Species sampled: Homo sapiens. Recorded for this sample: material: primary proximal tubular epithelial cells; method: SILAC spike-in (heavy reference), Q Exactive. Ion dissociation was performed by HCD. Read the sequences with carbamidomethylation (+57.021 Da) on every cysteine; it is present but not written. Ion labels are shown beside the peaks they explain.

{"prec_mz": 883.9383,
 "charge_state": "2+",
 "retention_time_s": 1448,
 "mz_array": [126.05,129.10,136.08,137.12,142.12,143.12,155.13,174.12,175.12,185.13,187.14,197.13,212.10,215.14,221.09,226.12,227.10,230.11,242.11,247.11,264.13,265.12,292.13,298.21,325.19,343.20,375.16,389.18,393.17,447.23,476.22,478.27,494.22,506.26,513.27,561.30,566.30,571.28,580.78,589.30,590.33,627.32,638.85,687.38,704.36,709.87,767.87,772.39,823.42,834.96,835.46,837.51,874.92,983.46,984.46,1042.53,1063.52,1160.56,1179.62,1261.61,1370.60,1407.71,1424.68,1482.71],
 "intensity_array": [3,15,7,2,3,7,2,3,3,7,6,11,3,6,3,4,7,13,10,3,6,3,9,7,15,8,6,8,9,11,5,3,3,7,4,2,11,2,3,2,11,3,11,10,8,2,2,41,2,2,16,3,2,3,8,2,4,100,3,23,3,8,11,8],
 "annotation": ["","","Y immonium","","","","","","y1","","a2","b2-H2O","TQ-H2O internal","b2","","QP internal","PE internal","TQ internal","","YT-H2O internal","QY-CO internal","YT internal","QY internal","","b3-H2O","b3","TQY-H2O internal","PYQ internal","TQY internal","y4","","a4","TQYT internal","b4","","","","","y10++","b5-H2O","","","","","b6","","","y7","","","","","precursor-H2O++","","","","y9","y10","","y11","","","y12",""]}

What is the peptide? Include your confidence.
ITQYTPYQPEVSQGR 99%

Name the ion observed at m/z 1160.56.
It is y10 at m/z 1160.56: the last 10 residues (PYQPEVSQGR), charge 1+.

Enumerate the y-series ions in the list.
y1, y4, y7, y9, y10, y11 and y12.

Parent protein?
Glycine dehydrogenase (decarboxylating), mitochondrial (GLDC, P23378), residues 158 to 172.

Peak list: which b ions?
b2, b3, b4 and b6.